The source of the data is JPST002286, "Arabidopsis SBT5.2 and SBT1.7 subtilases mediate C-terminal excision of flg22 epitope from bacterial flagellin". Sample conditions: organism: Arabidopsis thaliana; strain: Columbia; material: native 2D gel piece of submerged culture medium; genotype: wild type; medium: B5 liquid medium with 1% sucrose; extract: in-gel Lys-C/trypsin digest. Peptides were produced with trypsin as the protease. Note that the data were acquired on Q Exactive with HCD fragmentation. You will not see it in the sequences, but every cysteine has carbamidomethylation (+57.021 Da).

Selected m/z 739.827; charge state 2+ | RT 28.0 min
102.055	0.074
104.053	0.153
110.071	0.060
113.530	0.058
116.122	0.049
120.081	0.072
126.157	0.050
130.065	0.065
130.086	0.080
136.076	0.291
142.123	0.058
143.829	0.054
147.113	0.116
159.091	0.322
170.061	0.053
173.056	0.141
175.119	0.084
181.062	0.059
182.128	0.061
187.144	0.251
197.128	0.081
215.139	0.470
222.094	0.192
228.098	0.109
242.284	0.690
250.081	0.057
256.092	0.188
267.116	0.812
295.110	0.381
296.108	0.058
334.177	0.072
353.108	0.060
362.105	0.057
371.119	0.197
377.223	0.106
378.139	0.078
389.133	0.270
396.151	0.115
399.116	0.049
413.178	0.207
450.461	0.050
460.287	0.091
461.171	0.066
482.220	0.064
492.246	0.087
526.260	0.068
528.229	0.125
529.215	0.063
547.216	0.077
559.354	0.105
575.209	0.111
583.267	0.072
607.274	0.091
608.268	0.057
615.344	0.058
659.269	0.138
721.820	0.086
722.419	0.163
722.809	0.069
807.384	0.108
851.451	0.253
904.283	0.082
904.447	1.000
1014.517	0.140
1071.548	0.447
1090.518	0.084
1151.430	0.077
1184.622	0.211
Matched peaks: 147.11 (y1 +K); 377.22 (y3 +MV); 492.25 (y4 +D); 607.27 (y5 +D); 807.38 (y7 +TV); 904.45 (y8 +P); 1090.52 (y9 +W); 173.06 (b2 +DG); 389.13 (b4 +TD); 575.21 (b5 +W); 130.09 (y1-NH3); 256.09 (b3-H2O); 371.12 (b4-H2O); 547.22 (a5); 461.17 (int VDDM); 528.23 (int PTVDD); 659.27 (int PTVDDM); 104.05 (imm. M); 159.09 (imm. W)
Best hit: DGTDWPTVDDMVK (almost certain, 99%)
Modifications: none; Share of listed intensity explained: 33%; Bonds covered: 8 of 12; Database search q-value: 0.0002; Order taken from the database: D1-G2, T3-D4, T7-V8, M11-V12